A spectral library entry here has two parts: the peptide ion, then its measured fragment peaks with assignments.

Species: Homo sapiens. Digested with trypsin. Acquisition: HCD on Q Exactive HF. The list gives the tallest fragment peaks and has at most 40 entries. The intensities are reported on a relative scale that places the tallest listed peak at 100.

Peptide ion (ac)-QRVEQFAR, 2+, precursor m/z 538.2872
mz:110.072 ab:73,
mz:115.087 ab:15,
mz:120.081 ab:36 "immonium F",
mz:129.103 ab:84,
mz:130.087 ab:25,
mz:131.061 ab:49,
mz:136.076 ab:37,
mz:147.113 ab:33,
mz:157.134 ab:16,
mz:158.093 ab:24 "y1-NH3",
mz:175.119 ab:86 "y1",
mz:195.089 ab:25,
mz:217.137 ab:34,
mz:246.157 ab:14 "y2",
mz:247.108 ab:24,
mz:265.118 ab:22,
mz:301.060 ab:19,
mz:338.182 ab:20,
mz:453.256 ab:22 "y7²⁺",
mz:480.257 ab:47,
mz:520.278 ab:23,
mz:520.773 ab:29,
mz:521.284 ab:33 "y4",
mz:529.283 ab:100 "prec-H2O²⁺",
mz:555.290 ab:15 "b4",
mz:560.281 ab:29,
mz:604.308 ab:14,
mz:650.325 ab:32 "y5",
mz:683.347 ab:21 "b5",
mz:702.438 ab:14,
mz:733.349 ab:22,
mz:749.396 ab:45 "y6",
mz:784.390 ab:22,
mz:817.462 ab:30,
mz:832.420 ab:26,
mz:873.462 ab:14 "a7",
mz:883.499 ab:15,
mz:901.455 ab:18 "b7",
mz:918.482 ab:21,
mz:946.505 ab:40
Match probability: 0.85